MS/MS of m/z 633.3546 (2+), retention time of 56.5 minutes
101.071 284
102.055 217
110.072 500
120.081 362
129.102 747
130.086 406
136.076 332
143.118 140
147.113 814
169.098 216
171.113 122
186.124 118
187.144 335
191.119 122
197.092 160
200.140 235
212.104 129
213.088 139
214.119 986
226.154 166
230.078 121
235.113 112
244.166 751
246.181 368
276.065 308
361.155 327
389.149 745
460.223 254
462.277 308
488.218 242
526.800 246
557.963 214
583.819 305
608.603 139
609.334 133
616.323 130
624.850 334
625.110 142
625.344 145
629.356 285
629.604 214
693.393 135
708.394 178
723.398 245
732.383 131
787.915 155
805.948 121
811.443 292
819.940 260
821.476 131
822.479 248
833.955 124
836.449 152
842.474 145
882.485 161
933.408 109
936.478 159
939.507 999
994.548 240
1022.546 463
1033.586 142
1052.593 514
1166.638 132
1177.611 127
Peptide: VNLGAFRTYPK
Confidence in the match: secure, 99%
Error: +1.5 ppm | Cleavages seen: 7 of 10 | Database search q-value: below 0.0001 | Protein match: COP9 signalosome complex subunit 5 (Cops5, O35864) | Residues: 181-191 | Organism: Mus musculus | Observed mass: 1264.695 Da | Residues whose order the peaks leave open: F6-Y9
Fragment matches:
101.071 284 ?
102.055 217 ?
110.072 500 ?
120.081 362 immonium F
129.102 747 y1-H2O+
130.086 406 y1-NH3+
136.076 332 immonium Y
143.118 140 internal LG-CO
147.113 814 y1+
169.098 216 ?
171.113 122 internal LG
186.124 118 a2+
187.144 335 ?
191.119 122 ?
197.092 160 b2-NH3+
200.140 235 ?
212.104 129 ?
213.088 139 ?
214.119 986 b2+
226.154 166 y2-H2O+
230.078 121 ?
235.113 112 ?
244.166 751 y2+
246.181 368 ?
276.065 308 ?
361.155 327 ?
389.149 745 ?
460.223 254 ?
462.277 308 ?
488.218 242 ?
526.800 246 y9++
557.963 214 ?
583.819 305 y10++
608.603 139 ?
609.334 133 ?
616.323 130 ?
624.850 334 precursor-NH3++
625.110 142 ?
625.344 145 ?
629.356 285 ?
629.604 214 ?
693.393 135 ?
708.394 178 ?
723.398 245 ?
732.383 131 ?
787.915 155 ?
805.948 121 ?
811.443 292 y6+
819.940 260 ?
821.476 131 ?
822.479 248 ?
833.955 124 ?
836.449 152 ?
842.474 145 ?
882.485 161 y7+
933.408 109 ?
936.478 159 ?
939.507 999 y8+
994.548 240 a9+
1022.546 463 b9+
1033.586 142 ?
1052.593 514 y9+
1166.638 132 y10+
1177.611 127 ?

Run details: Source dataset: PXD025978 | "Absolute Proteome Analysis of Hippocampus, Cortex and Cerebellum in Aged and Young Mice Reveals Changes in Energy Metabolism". Biological source: Mus musculus. Sample details: strain: C57BL/10J; extract: SDS lysate, MED FASP LysC and trypsin digest. Proteins were proteolysed with trypsin. Spectra were recorded on Q Exactive HF using HCD fragmentation.